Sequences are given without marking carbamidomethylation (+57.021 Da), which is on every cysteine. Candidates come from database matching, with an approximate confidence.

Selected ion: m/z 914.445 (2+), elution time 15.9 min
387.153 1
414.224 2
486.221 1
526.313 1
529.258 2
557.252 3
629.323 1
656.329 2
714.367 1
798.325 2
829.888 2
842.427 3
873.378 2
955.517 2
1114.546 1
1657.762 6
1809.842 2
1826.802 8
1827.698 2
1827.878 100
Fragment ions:
mz,ion
526.31,y4
529.26,a5
557.25,b5
656.33,b6
714.37,y6
842.43,y8
873.38,b8
955.52,y9
1657.76,y15
1827.88,precursor
Candidates:
1. AVQEEVGCIGAGMITHR [90%]
PTMs: only the fixed ones
Calculated mass: 1826.8767 Da
Explained intensity: 85%
Bond coverage: 7 of 16
Protein's organism: Akkermansia muciniphila
Specificity: one end was not made by the enzyme
Order not shown by the fragments: A1-V2, Q3-E5, G7-C8, G10-A11, G12-M13, I14-R17

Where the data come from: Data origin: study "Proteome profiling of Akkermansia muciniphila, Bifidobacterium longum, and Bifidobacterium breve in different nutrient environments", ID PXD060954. Species: Akkermansia muciniphila ATCC BAA-835. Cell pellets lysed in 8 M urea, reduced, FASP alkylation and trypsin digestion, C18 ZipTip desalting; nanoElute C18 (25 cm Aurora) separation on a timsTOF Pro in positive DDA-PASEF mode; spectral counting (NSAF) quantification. The sample: strain: ATCC BAA-835; treatment: monoculture; medium: BHI base medium; material: cell pellet; time: 24 h. Enzymatic digestion was performed using trypsin. The data come from timsTOF Pro.